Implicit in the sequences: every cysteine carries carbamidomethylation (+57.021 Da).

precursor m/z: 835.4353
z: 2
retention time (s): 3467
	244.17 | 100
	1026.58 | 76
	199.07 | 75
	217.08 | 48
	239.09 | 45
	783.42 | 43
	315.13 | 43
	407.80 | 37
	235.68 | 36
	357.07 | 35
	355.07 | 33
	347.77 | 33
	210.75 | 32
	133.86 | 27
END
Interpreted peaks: 244.17 (y2+ +PK), 1026.58 (y10+), 315.13 (b3+ +QGE)
Candidates, best first:
- QGESELPGLTDTVVPK, probability 0.60
Measured neutral mass: 1668.856 Da

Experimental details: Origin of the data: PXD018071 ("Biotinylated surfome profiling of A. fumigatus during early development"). The sample was taken from Aspergillus fumigatus CEA10. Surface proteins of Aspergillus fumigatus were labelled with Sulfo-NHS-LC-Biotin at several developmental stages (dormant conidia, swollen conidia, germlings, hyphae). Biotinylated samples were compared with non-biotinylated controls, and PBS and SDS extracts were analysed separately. Sample conditions: strain: CEA10; extract: SDS buffer extract. The proteins were cleaved with trypsin. Instrument of acquisition: Q Exactive HF.